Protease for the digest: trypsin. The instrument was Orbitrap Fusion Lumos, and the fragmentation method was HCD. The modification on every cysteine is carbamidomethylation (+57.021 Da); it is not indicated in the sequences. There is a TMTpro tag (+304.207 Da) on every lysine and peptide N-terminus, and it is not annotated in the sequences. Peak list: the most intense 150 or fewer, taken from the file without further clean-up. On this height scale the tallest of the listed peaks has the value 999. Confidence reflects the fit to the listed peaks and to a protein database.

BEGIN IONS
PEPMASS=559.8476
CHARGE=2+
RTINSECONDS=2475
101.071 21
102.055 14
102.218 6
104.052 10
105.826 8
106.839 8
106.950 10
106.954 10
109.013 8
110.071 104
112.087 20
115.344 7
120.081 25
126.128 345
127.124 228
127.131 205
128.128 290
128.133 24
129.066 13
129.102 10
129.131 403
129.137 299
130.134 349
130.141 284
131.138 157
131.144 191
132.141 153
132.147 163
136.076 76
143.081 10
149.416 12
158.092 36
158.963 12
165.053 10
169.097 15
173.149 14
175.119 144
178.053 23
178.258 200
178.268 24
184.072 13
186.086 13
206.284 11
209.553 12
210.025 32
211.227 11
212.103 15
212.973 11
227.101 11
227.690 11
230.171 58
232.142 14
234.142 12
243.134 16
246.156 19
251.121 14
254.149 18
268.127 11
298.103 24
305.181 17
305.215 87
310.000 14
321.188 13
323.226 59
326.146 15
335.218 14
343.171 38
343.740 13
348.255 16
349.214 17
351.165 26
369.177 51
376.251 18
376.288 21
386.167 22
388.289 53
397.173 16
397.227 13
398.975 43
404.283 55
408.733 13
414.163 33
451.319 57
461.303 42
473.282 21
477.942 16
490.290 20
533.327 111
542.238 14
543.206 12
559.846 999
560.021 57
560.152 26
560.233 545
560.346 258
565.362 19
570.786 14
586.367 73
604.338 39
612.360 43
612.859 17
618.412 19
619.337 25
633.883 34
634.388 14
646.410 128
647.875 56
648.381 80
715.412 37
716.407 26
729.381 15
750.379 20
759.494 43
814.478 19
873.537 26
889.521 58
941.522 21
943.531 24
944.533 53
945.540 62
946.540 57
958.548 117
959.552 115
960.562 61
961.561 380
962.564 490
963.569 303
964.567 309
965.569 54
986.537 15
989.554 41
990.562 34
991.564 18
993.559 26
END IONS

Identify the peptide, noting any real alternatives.
VEIINAR
Match probability: 98%

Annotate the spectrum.
559.846: precursor++; 129.131: reporter; 130.134: reporter; 126.128: reporter; 129.137: reporter; 128.128: reporter; 130.141: reporter; 127.124: reporter; 127.131: reporter; 131.144: reporter; 132.147: reporter; 131.138: reporter; 132.141: reporter; 175.119: y1; 646.410: b3; 533.327: b2; 305.215: intact tag; 586.367: y5; 404.283: b1; 759.494: b4; 343.171: y3-NH3; 715.412: y6; 158.092: y1-NH3; 873.537: b5; 128.133: reporter; 473.282: y4; 376.288: a1; 112.087: immonium R-NH3; 618.412: a3; 246.156: y2; 102.055: immonium E

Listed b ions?
b1, b2, b3, b4 and b5.

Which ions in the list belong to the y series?
y1, y2, y4, y5 and y6.

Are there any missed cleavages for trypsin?
No missed sites.